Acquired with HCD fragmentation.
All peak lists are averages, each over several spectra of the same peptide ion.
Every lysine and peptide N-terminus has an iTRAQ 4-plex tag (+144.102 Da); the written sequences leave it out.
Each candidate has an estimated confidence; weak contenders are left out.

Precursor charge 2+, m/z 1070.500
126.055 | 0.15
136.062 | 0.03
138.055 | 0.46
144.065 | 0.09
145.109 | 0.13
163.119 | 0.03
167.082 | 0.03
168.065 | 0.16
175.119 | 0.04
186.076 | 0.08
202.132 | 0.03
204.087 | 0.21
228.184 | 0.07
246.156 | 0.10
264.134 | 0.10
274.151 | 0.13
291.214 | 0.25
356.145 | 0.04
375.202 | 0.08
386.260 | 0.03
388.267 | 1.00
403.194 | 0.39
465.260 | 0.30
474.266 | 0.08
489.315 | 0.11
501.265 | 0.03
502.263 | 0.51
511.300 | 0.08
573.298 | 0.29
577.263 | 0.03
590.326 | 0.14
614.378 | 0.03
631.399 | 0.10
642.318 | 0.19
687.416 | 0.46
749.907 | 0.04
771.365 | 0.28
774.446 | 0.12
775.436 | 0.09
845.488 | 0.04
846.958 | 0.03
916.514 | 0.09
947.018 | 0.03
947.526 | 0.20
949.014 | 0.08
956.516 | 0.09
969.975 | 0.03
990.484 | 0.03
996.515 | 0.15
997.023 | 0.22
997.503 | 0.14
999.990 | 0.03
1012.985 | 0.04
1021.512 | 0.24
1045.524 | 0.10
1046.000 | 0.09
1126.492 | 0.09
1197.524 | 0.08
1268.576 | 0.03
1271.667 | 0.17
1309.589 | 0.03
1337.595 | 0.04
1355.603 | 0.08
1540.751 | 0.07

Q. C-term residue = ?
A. Lysine [K].

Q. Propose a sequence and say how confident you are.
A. EEVAS[Phospho]EPEEAASPTTPK
Match confidence: 99%
Other candidates: none in contention

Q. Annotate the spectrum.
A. 388.267: y2+; 502.263: b3+; 687.416: y5+; 403.194: b2+; 573.298: b4+; 771.365: b6-H3PO4+; 291.214: y1+; 1021.512: p-H3PO4++; 642.318: b5-H3PO4+; 1271.667: y11+; 145.109: tag ion; 274.151: b1+; 774.446: y6+; 489.315: y3+; 246.156: a1+; 916.514: y8+; 1126.492: b9-H3PO4+; 775.436: y6+ 13C; 375.202: a2+; 1197.524: b10-H3PO4+; 474.266: a3+; 1355.603: b12-H3PO4+; 1540.751: y14-H3PO4+; 845.488: y7+; 356.145: int EPE; 1268.576: b11-H3PO4+

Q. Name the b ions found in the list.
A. b1, b2, b3 and b4.

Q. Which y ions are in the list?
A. y1, y2, y3, y5, y6, y7, y8 and y11.

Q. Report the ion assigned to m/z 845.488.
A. That's y7+ at m/z 845.488, in other words the last 7 residues (ASPTTPK), charge 1+.

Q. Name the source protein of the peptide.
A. Nucleolar protein 56 (Nop56, Q9D6Z1), residues 532 to 548.